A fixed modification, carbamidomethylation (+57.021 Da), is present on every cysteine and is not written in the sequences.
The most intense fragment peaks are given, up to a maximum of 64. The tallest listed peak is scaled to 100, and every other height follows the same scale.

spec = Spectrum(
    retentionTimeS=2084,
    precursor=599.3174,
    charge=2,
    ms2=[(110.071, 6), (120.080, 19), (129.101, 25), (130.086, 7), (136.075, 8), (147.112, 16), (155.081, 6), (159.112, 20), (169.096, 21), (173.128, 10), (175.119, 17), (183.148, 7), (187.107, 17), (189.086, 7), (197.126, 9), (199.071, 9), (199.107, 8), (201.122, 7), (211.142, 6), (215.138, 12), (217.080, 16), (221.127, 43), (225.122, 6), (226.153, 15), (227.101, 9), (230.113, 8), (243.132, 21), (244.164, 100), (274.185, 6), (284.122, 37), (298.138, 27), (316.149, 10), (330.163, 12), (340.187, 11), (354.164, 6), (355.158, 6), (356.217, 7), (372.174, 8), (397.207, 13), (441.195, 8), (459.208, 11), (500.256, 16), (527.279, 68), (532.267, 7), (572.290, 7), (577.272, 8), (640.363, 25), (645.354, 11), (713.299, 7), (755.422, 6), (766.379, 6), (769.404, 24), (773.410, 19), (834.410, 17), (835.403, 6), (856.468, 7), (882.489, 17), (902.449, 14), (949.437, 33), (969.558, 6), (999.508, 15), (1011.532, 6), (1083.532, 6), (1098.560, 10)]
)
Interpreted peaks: 244.164 is y2, 527.279 is y5, 284.122 is int PAD, 298.138 is b3-H2O, 640.363 is y6, 129.101 is y1-H2O, 769.404 is y7, 169.096 is b2-H2O, 159.112 is a2, 882.489 is y8, 187.107 is b2, 147.112 is y1, 226.153 is y2-H2O, 397.207 is int LPAD, 330.163 is int SEL, 459.208 is int SELE, 340.187 is int ELP, 1098.560 is y10, 316.149 is b3, 372.174 is int ELE, 130.086 is y1-NH3, 356.217 is int LEL, 1011.532 is y9, 354.164 is int ELE-H2O
Proposed sequence: VSELELPADPK (confident)
Monoisotopic mass: 1196.6289 Da; Precursor mass error: -7.2 ppm; Matched intensity: 54%; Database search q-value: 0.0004; Species: Homo sapiens; Observed mass: 1196.620 Da; Specificity: one end was not made by the enzyme; Order not shown by the fragments: P7-D9

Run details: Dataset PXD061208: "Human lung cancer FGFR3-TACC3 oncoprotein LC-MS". Species of origin: Homo sapiens. Recorded for this sample: strain: A549; material: cell lysate immunoprecipitate; extract: anti-FLAG immunoprecipitation. The protein sample was treated with trypsin for digestion. Setup: Orbitrap Exploris 480, HCD.